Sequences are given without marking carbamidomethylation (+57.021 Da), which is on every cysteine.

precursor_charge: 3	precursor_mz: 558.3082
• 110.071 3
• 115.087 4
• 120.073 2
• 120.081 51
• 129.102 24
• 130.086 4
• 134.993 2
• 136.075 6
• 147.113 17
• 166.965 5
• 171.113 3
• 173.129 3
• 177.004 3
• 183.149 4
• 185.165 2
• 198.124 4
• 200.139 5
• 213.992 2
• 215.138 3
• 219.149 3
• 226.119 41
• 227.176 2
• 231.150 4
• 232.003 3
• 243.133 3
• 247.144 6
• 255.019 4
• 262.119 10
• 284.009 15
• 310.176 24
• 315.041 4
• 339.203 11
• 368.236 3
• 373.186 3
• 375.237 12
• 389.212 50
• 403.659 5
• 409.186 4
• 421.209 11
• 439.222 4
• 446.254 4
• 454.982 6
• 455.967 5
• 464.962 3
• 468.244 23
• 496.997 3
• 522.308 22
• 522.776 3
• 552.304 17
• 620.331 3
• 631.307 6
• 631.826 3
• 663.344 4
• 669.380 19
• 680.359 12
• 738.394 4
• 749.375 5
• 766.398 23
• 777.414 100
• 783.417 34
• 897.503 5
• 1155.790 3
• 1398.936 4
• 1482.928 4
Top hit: KFVFFNIPQIQ(+0.98)YK - high
Modified residues: deamidation on Q11; Error: +0.2 ppm; Cleavages seen: 10 of 12; From protein: Small ribosomal subunit protein mS25 (MRPS25, P82663); Position in protein: 46-58
Ions assigned:
  120.081 imm F
  129.102 y1-H2O+
  130.086 y1-NH3+
  136.075 imm Y
  147.113 y1+
  198.124 PQ-CO internal
  215.138 IQ(+0.98)-CO internal
  219.149 FV-CO internal
  226.119 PQ internal
  243.133 IQ(+0.98) internal
  247.144 FV internal
  262.119 FN internal
  310.176 y2+
  339.203 IPQ internal
  375.237 b3+
  389.212 y6++
  409.186 FFN internal
  421.209 y3-H2O+
  439.222 y3+
  468.244 PQIQ(+0.98) internal
  522.308 b4+
  552.304 y4+
  631.307 PQIQ(+0.98)Y internal
  669.380 b5+
  680.359 y5+
  766.398 b6-NH3+
  777.414 y6+
  783.417 b6+

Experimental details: Derived from Homo sapiens. Digestion was done with trypsin. The fragmentation method was HCD.